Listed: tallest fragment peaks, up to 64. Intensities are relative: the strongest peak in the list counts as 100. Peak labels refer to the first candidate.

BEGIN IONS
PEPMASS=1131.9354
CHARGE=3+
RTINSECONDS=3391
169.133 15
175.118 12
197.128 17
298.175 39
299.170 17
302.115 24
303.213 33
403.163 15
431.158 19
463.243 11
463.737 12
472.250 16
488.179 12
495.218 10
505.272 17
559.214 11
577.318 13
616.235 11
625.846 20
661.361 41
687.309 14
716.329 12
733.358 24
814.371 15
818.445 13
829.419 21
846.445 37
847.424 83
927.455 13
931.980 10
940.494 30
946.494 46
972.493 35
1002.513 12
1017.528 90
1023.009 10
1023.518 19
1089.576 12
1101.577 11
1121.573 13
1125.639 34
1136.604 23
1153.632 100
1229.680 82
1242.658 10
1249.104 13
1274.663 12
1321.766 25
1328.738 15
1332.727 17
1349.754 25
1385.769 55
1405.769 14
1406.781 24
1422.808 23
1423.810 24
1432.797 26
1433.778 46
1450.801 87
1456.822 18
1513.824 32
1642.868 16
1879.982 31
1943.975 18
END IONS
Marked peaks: 303.213 y2, 505.272 y4, 661.361 y6, 847.424 y8, 946.494 y9, 1017.528 y10, 1229.680 y12, 1328.738 y13, 1385.769 y14, 1513.824 y16, 1642.868 y17, 1943.975 y20, 972.493 y20++, 1023.009 y21++, 1274.663 y26++, 299.170 b3, 733.358 b6, 846.445 b7, 472.250 b8++, 1153.632 b10, 577.318 b10++, 625.846 b11++, 1349.754 b12, 1450.801 b13, 1879.982 y20-CH4SO, 940.494 y20-CH4SO++, 716.329 b6-NH3, 829.419 b7-NH3, 463.243 b8-H2O++, 463.737 b8-NH3++, 1023.518 b9-NH3, 1136.604 b10-NH3, 1332.727 b12-NH3, 1432.797 b13-H2O, 1433.778 b13-NH3, 931.980 b17-H2O++, 818.445 a7, 1125.639 a10, 1321.766 a12, 1422.808 a13, 169.133 int(PV-CO), 197.128 int(PV), 298.175 int(PVT), 302.115 int(PGM[Oxidation]), 403.163 int(TPGM[Oxidation]), 431.158 int(PGM[Oxidation]E), 488.179 int(PGM[Oxidation]EG), 559.214 int(PGM[Oxidation]EGA), 1423.810 a13 13C
Putative peptide: QGLYDRLPPLPVTPGM[Oxidation]EGAGVVIAVGEGVSDRK
Chance of being right: 0.99
Molecular formula: C149H245N41O47S; Calculated mass: 3392.7762 Da; Mass error: +2.4 ppm; Protein: Synaptic vesicle membrane protein VAT-1 homolog (VAT1, Q99536); Protein's organism: Homo sapiens; Precursor neutral mass: 3392.784 Da; Stretches of unproven order: Q1-L3, Y4-R6, P9-L10, P14-M16, G18-A19, V22-I23, G26-E27, G28-V29, S30-D31, R32-K33

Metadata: Sample from Homo sapiens. Recorded for this sample: clinical group: histologically normal; time: fetal; material: testis; extract: basic reversed-phase peptide fractionation; method: basic reversed-phase fractionation, LTQ Orbitrap Elite; fraction: 14. Enzymatic digestion was performed using trypsin. The method of fragmentation was HCD.